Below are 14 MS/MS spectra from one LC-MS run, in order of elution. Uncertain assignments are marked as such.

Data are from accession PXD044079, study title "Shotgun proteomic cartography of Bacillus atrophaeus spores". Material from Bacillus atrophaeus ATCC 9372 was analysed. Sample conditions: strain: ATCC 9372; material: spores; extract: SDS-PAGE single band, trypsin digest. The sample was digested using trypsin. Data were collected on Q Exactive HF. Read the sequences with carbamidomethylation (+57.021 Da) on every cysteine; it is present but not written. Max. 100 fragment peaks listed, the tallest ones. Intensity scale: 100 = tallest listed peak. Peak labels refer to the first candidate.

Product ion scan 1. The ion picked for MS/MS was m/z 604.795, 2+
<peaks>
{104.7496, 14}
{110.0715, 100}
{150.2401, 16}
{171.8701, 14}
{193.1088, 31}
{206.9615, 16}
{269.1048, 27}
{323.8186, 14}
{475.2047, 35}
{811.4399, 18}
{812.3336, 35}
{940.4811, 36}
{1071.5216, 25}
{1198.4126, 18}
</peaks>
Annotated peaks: y8 at 811.4399 | y9 at 940.4811 | y10 at 1071.5216 | b2 at 269.1048 | b8 at 812.3336 | b9^2+ at 475.2047 | imm. H at 110.0715
Peptide candidates:
1. HMEGNTAAHLK (secure)
Modifications: none
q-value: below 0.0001

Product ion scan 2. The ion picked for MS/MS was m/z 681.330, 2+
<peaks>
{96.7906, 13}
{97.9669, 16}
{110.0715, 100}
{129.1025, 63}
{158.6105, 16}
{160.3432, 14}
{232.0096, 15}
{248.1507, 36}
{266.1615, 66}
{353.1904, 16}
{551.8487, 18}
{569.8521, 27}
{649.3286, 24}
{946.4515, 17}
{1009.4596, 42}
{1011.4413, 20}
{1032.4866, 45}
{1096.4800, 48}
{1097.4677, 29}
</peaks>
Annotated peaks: y9 at 1009.4596 | y10 at 1096.4800 | b2 at 266.1615 | b3 at 353.1904 | y1-18 at 129.1025 | b2-18 at 248.1507 | precursor-64^2+ at 649.3286 | imm. H at 110.0715
Peptide candidates:
1. HKSPEFAM(+15.99)EAAK (uncertain)

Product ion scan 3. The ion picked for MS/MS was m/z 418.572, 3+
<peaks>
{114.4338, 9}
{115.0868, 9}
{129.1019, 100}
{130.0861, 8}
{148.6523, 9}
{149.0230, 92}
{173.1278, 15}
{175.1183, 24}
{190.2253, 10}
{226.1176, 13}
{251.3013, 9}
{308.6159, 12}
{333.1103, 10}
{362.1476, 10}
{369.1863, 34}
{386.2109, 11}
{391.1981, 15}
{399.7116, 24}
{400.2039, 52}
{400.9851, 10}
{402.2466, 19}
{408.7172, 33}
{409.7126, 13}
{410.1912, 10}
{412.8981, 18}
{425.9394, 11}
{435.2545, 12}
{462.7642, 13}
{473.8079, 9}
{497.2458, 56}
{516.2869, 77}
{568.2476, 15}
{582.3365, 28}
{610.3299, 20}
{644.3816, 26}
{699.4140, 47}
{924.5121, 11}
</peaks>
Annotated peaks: y1 at 175.1183 | y3 at 402.2466 | y4 at 516.2869 | y5 at 644.3816 | b3 at 369.1863 | b4 at 497.2458 | b5 at 610.3299 | a5 at 582.3365 | precursor-17^3+ at 412.8981
Peptide candidates:
1. RPDQLKNNLR (probable)
Modifications: none
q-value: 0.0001

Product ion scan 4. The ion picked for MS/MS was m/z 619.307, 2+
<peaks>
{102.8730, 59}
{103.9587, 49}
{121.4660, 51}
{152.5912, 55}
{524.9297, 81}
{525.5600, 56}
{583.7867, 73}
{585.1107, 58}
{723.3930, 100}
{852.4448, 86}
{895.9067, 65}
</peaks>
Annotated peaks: y6 at 723.3930 | y7 at 852.4448 | y10^2+ at 583.7867
Peptide candidates:
1. AANEEATFEKK (probable)
Modifications: none
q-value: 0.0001

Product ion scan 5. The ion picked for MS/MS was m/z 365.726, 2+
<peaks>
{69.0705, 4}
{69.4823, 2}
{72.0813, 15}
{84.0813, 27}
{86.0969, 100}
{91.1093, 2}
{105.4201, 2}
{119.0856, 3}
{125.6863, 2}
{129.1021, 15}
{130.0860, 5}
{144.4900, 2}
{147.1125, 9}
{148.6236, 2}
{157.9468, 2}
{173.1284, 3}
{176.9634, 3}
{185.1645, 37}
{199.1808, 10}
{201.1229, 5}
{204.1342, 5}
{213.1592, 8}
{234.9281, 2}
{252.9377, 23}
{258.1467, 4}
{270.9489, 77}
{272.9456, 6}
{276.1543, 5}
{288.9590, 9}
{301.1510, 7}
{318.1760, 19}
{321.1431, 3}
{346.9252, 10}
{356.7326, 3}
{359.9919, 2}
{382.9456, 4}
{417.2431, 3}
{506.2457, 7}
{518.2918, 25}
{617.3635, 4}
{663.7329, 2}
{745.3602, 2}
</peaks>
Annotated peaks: y1 at 147.1125 | y2 at 204.1342 | y3 at 318.1760 | y4 at 417.2431 | y5 at 518.2918 | y6 at 617.3635 | b2 at 213.1592 | y1-18 at 129.1021 | y1-17 at 130.0860 | y3-17 at 301.1510 | a2 at 185.1645 | int. VT-28 at 173.1284 | int. VT at 201.1229 | imm. V at 72.0813 | imm. K-17 at 84.0813 | imm. L/I at 86.0969
Peptide candidates:
1. IVTVNGK (secure)
Modifications: none
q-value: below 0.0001

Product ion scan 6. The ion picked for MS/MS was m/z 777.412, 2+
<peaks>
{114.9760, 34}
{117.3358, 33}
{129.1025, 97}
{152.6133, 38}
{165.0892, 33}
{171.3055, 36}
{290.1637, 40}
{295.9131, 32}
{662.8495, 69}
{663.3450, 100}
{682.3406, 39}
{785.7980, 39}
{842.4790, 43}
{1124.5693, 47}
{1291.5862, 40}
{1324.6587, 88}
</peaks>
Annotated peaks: y5 at 682.3406 | y11 at 1324.6587 | y11^2+ at 662.8495 | y11^2+ iso1 at 663.3450
Peptide candidates:
1. TKAETELVKESYR (uncertain)

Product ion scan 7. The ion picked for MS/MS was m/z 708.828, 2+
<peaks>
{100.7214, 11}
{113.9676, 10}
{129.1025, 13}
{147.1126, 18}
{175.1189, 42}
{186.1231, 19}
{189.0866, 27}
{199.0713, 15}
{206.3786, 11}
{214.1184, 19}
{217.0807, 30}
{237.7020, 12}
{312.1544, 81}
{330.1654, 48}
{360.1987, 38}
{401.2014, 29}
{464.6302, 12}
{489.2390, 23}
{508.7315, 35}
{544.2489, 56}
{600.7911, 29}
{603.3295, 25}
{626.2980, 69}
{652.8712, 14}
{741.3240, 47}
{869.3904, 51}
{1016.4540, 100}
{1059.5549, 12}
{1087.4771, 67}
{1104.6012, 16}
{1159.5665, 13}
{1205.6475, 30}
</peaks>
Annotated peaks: y1 at 175.1189 | y3 at 360.1987 | y4 at 489.2390 | y5 at 626.2980 | y6 at 741.3240 | y7 at 869.3904 | y8 at 1016.4540 | y8^2+ at 508.7315 | y9 at 1087.4771 | y9^2+ at 544.2489 | y10^2+ at 600.7911 | b2 at 217.0807 | b3 at 330.1654 | b4 at 401.2014 | b2-18 at 199.0713 | b3-18 at 312.1544 | a2 at 189.0866
Peptide candidates:
1. DTLAFQDHEGQR (secure)
Modifications: none
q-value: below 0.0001

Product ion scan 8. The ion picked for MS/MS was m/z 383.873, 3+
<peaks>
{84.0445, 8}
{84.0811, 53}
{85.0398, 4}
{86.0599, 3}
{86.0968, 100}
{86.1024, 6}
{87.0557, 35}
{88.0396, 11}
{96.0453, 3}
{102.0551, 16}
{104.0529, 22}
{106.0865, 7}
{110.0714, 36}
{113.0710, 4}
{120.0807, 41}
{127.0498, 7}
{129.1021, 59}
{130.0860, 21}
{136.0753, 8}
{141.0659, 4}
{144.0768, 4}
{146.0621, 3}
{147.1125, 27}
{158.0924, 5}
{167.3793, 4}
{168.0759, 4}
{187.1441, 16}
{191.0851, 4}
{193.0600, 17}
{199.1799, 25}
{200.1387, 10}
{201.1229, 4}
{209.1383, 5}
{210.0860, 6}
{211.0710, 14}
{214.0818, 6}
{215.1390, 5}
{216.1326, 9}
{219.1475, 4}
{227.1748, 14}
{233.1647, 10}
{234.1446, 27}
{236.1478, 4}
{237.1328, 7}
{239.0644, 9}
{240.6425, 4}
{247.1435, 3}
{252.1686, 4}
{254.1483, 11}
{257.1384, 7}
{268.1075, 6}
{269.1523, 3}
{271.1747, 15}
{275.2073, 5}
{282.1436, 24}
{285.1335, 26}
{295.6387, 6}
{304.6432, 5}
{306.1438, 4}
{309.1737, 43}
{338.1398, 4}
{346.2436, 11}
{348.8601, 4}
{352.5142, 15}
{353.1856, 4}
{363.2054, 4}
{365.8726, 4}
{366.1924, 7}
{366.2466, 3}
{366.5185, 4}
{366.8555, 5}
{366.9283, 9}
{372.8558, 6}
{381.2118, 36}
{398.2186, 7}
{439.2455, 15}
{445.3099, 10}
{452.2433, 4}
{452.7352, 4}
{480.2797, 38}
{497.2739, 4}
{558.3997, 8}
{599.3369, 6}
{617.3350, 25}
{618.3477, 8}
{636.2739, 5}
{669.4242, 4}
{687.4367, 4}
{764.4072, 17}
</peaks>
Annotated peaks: y1 at 147.1125 | y2 at 234.1446 | y3 at 381.2118 | y4 at 480.2797 | y4^2+ at 240.6425 | y5 at 617.3350 | y5^2+ at 309.1737 | y6 at 764.4072 | y7^2+ at 439.2455 | y1-18 at 129.1021 | y1-17 at 130.0860 | y2-18 at 216.1326 | y3-18 at 363.2054 | y5-18 at 599.3369 | a1 at 87.0557 | a2 at 144.0768 | int. TL-28 at 187.1441 | int. HV-28 at 209.1383 | int. TL at 215.1390 | int. VF-28 at 219.1475 | int. HV at 237.1328 | int. VF at 247.1435 | int. FH-28 at 257.1384 | int. FH at 285.1335 | int. LFH at 398.2186 | imm. K-17 at 84.0811 | imm. L/I at 86.0968 | imm. H at 110.0714 | imm. F at 120.0807
Peptide candidates:
1. NGTLFHVFSK (secure)
Modifications: none
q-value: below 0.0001

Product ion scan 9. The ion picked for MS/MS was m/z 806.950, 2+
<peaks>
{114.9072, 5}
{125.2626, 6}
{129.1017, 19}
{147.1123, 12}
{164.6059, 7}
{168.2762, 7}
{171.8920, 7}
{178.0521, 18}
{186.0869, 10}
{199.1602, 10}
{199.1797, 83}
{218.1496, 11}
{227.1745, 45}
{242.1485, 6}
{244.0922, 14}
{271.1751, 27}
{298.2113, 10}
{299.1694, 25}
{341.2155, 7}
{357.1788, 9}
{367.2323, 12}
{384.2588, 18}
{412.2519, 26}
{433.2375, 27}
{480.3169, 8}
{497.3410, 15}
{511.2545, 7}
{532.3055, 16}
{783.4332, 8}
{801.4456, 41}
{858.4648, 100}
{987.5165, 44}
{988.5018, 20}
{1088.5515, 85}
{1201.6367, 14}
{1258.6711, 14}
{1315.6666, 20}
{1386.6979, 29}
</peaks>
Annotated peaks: y1 at 147.1123 | y2 at 218.1496 | y4 at 433.2375 | y5 at 532.3055 | y8 at 801.4456 | y9 at 858.4648 | y10 at 987.5165 | y11 at 1088.5515 | y12 at 1201.6367 | y13 at 1258.6711 | y14 at 1315.6666 | y15 at 1386.6979 | b2 at 227.1745 | b3 at 298.2113 | b5 at 412.2519 | y1-18 at 129.1017 | y8-18 at 783.4332 | a2 at 199.1797 | a5 at 384.2588 | int. AGG at 186.0869 | int. IAG at 242.1485 | int. IAGG at 299.1694
Peptide candidates:
1. LIAGGLTEGPTAVNTAK (secure)
Modifications: none
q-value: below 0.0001

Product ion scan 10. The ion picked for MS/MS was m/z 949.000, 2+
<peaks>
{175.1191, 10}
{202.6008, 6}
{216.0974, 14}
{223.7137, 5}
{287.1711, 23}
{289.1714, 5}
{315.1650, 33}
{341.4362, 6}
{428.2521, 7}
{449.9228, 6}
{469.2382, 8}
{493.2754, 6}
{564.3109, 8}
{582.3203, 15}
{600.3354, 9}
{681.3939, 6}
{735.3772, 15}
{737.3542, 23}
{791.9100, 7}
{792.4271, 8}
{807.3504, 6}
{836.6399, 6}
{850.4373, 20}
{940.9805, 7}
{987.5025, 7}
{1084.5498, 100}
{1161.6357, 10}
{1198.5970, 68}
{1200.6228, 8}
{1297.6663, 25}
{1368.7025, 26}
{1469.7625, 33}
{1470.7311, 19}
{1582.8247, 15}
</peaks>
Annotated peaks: y1 at 175.1191 | y7 at 737.3542 | y8 at 850.4373 | y9 at 987.5025 | y10 at 1084.5498 | y11 at 1198.5970 | y12 at 1297.6663 | y13 at 1368.7025 | y14 at 1469.7625 | y14^2+ at 735.3772 | y15 at 1582.8247 | y15^2+ at 791.9100 | b3 at 216.0974 | b4 at 315.1650 | b5 at 428.2521 | b7 at 600.3354 | b7-18 at 582.3203 | b8-18 at 681.3939 | b13-17 at 1200.6228 | a4 at 287.1711
Peptide candidates:
1. SAGVITAVNPHLGYEAAAR (secure)
Modifications: none
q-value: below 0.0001

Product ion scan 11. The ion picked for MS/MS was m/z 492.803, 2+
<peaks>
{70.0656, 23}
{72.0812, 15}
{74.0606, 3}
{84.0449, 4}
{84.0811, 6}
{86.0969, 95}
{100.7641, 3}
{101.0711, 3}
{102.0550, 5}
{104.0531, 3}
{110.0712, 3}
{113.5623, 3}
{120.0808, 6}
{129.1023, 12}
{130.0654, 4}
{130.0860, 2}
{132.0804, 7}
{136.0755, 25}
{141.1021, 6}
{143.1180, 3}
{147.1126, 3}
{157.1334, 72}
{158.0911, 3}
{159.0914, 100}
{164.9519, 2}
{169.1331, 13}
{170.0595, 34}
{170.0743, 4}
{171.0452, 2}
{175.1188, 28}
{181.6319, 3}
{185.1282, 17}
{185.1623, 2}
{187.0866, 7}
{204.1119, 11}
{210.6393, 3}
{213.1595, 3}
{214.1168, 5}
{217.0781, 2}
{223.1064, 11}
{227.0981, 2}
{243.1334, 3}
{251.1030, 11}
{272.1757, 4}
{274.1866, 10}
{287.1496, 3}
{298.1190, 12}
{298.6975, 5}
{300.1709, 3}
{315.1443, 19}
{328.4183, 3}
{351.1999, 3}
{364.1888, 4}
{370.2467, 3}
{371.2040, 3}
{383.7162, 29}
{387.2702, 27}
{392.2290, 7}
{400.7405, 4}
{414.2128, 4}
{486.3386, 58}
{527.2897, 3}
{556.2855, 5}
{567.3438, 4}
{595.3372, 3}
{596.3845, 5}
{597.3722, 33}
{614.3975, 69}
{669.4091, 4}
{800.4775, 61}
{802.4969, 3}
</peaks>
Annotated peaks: y1 at 175.1188 | y2 at 274.1866 | y3 at 387.2702 | y4 at 486.3386 | y5 at 614.3975 | y6 at 800.4775 | y6^2+ at 400.7405 | b2 at 185.1282 | b3 at 371.2040 | y1-17 at 158.0911 | y3-17 at 370.2467 | y5-17 at 597.3722 | y6-17^2+ at 392.2290 | a2 at 157.1334 | int. VL-28 at 185.1623 | int. VL at 213.1595 | int. LW-28 at 272.1757 | int. WQ-28 at 287.1496 | int. LW at 300.1709 | int. WQ at 315.1443 | int. WQV at 414.2128 | imm. V at 72.0812 | imm. Q-17 at 84.0449 | imm. L/I at 86.0969 | imm. Q at 101.0711 | imm. W at 159.0914
Peptide candidates:
1. ALWQVLVR (secure)
Modifications: none
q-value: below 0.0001

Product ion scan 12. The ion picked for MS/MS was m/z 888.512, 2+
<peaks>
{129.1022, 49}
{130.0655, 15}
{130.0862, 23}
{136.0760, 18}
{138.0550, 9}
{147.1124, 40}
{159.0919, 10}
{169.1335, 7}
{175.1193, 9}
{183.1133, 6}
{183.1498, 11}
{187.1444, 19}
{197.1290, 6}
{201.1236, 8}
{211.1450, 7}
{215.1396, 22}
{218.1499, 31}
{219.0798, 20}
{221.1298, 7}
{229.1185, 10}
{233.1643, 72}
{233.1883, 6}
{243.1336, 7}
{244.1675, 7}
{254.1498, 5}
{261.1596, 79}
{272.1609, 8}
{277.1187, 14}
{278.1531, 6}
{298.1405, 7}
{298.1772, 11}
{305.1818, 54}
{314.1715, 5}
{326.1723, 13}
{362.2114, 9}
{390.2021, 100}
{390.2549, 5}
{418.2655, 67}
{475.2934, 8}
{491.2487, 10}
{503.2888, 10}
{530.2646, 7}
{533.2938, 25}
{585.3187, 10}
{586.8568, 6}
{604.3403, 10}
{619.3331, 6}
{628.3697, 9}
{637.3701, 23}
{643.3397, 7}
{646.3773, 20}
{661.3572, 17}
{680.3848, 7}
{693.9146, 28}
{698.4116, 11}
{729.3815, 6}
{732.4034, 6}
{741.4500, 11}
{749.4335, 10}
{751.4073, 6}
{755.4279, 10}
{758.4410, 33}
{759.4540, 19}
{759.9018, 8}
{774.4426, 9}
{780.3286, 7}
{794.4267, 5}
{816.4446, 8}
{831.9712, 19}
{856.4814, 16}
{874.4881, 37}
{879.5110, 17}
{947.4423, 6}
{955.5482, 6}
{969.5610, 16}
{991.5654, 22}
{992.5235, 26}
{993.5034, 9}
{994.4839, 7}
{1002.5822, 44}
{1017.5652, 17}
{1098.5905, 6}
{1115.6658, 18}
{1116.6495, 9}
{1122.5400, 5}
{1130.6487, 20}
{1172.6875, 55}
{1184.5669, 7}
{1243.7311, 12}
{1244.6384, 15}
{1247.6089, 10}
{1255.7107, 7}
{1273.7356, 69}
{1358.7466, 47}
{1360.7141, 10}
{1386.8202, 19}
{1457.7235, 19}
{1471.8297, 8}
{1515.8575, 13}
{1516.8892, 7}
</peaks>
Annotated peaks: y1 at 147.1124 | y2 at 218.1499 | y3 at 305.1818 | y4 at 418.2655 | y5 at 533.2938 | y6 at 646.3773 | y7 at 759.4540 | y8 at 874.4881 | y9 at 1002.5822 | y10 at 1115.6658 | y11 at 1172.6875 | y12 at 1273.7356 | y12^2+ at 637.3701 | y13 at 1386.8202 | y13^2+ at 693.9146 | y14 at 1515.8575 | y14^2+ at 758.4410 | y15^2+ at 831.9712 | b2 at 261.1596 | b3 at 390.2021 | b4 at 503.2888 | b5 at 604.3403 | b6 at 661.3572 | b7 at 774.4426 | b9 at 1017.5652 | b10 at 1130.6487 | b11 at 1243.7311 | b12 at 1358.7466 | b13 at 1471.8297 | y1-18 at 129.1022 | y1-17 at 130.0862 | y2-17 at 201.1236 | y6-18 at 628.3697 | y7-18 at 741.4500 | y8-18 at 856.4814 | y12-18 at 1255.7107 | y14-18^2+ at 749.4335 | b6-18 at 643.3397 | a2 at 233.1643 | a3 at 362.2114 | a4 at 475.2934 | precursor-18^2+ at 879.5110 | int. IT-28 at 187.1444 | int. IT-18 at 197.1290 | int. IT at 215.1396 | int. DI at 229.1185 | int. EI at 243.1336 | int. ITG-18 at 254.1498 | int. ITG at 272.1609 | int. FE at 277.1187 | int. FEIT at 491.2487
Peptide candidates:
1. LFEITGLKDIIDISAK (secure)
Modifications: none
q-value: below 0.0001

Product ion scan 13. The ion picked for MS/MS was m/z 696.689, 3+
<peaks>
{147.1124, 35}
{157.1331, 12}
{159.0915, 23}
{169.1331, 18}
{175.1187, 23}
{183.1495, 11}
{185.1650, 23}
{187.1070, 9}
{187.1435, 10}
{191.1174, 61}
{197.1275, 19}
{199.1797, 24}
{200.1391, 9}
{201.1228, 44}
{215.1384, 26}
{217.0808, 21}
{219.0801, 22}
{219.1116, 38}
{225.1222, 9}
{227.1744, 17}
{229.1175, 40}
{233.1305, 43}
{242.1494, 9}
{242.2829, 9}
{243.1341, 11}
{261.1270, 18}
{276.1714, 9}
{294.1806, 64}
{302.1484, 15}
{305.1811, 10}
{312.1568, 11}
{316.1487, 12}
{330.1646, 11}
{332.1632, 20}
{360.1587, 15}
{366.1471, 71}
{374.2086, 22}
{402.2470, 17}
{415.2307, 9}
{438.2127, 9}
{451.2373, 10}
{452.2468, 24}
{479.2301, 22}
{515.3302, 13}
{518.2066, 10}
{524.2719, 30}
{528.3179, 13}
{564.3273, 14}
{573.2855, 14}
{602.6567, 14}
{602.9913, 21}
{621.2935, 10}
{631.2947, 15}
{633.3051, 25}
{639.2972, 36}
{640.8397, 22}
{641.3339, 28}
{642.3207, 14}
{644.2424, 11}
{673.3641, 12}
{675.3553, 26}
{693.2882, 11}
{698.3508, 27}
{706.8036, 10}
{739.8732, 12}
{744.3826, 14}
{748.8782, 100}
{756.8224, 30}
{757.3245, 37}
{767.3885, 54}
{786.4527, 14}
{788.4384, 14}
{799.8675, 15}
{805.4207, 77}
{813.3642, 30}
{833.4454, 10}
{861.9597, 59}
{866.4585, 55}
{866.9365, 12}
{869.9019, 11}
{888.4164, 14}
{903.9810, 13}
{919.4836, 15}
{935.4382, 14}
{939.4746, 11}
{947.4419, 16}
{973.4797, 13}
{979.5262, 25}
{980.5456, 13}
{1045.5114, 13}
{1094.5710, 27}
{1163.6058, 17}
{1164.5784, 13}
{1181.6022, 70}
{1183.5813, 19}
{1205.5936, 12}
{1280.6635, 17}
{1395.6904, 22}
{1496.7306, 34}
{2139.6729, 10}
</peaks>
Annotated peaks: y1 at 147.1124 | y2 at 294.1806 | y4 at 524.2719 | y5 at 639.2972 | y6 at 767.3885 | y7 at 866.4585 | y9 at 1094.5710 | y10 at 1181.6022 | y11 at 1280.6635 | y11^2+ at 640.8397 | y12 at 1395.6904 | y12^2+ at 698.3508 | y13 at 1496.7306 | y13^2+ at 748.8782 | y14^2+ at 805.4207 | y15^2+ at 861.9597 | b2 at 219.1116 | b3 at 366.1471 | b4 at 479.2301 | y2-18 at 276.1714 | y5-18 at 621.2935 | y10-17 at 1164.5784 | y13-18^2+ at 739.8732 | b3-64 at 302.1484 | b4-64 at 415.2307 | b5-64 at 528.3179 | b6-18 at 675.3553 | b10-64 at 1045.5114 | a2 at 191.1174 | a4 at 451.2373 | int. VS at 187.1070 | int. LT-28 at 187.1435 | int. LT-18 at 197.1275 | int. LL-28 at 199.1797 | int. DI-28 at 201.1228 | int. LT at 215.1384 | int. TD at 217.0808 | int. AM(+15.99) at 219.0801 | int. LL at 227.1744 | int. DI at 229.1175 | int. M(+15.99)L-28 at 233.1305 | int. M(+15.99)L at 261.1270 | int. LTD-18 at 312.1568 | int. TDV at 316.1487 | int. LTD at 330.1646 | int. AM(+15.99)L at 332.1632 | int. M(+15.99)LL at 374.2086
Peptide candidates:
1. FAM(+15.99)LLTDVSDIVKDTEFK (secure)
Modifications: oxidation on M3
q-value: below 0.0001

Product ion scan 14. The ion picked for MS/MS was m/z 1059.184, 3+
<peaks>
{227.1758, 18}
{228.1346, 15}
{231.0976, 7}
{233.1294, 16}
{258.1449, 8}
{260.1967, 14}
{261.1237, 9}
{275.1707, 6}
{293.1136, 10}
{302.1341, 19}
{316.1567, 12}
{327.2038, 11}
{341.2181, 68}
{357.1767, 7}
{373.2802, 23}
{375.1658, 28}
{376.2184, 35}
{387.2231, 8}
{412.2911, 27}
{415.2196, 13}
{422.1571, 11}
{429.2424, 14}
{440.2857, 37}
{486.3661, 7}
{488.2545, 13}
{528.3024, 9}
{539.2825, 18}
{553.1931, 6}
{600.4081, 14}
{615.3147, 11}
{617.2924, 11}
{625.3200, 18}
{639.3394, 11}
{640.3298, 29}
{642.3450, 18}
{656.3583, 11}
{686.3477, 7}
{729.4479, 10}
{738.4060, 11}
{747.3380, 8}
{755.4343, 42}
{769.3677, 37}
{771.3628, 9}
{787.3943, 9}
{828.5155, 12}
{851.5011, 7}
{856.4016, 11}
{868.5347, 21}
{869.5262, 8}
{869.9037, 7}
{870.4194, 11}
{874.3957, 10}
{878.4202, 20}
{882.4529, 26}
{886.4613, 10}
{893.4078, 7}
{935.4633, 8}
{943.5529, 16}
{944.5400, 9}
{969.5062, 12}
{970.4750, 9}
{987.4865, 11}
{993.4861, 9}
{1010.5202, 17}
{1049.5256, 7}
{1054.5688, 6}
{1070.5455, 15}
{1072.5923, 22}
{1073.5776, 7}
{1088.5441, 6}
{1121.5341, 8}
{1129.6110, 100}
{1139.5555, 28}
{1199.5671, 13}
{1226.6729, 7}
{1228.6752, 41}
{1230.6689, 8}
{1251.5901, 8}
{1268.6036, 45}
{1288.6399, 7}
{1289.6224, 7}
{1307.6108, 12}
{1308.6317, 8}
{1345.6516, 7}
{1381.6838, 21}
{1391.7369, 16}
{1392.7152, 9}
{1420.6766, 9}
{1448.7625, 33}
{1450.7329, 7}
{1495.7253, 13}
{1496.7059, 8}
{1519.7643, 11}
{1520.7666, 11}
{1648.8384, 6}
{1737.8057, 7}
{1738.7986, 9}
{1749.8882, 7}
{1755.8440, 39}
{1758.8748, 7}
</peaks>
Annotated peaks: y2 at 275.1707 | y3 at 376.2184 | y4 at 539.2825 | y5 at 640.3298 | y6 at 769.3677 | y7 at 882.4529 | y8 at 1010.5202 | y9 at 1139.5555 | y10 at 1268.6036 | y11 at 1381.6838 | y12 at 1495.7253 | y14 at 1755.8440 | y14^2+ at 878.4202 | b3 at 302.1341 | b4 at 415.2196 | b5 at 528.3024 | b6 at 642.3450 | b7 at 755.4343 | b8 at 886.4613 | b9 at 1049.5256 | b11 at 1307.6108 | y2-17 at 258.1449 | y8-17 at 993.4861 | y9-18 at 1121.5341 | y10-17 at 1251.5901 | y14-18 at 1737.8057 | y14-17 at 1738.7986 | y14-17^2+ at 869.9037 | b6-17 at 625.3200 | b7-17 at 738.4060 | b11-18 at 1289.6224 | a4 at 387.2231 | int. NLE at 357.1767 | int. PYN at 375.1658 | int. YEE at 422.1571 | int. MYEE at 553.1931 | int. PYNLE at 617.2924
Peptide candidates:
1. VSDLINIMYEELPYNLEEQLETYTQK (secure)
Modifications: none
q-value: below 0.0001
Likely interfering peptide: ILNVPFAIADATSLTEAGYVGEDVENILLK/3 at m/z 1059.24, with b2 at 227.1758 | y2 at 260.1967 | b3 at 341.2181 | y3 at 373.2802 | b4 at 440.2857 | y4 at 486.3661 | y5 at 600.4081 | y6 at 729.4479 | y7 at 828.5155 | y9 at 1072.5923 | y10 at 1129.6110 | b12 at 1226.6729 | y11 at 1228.6752 | y12 at 1391.7369 | y13 at 1448.7625 | y15 at 1648.8384 | y16 at 1749.8882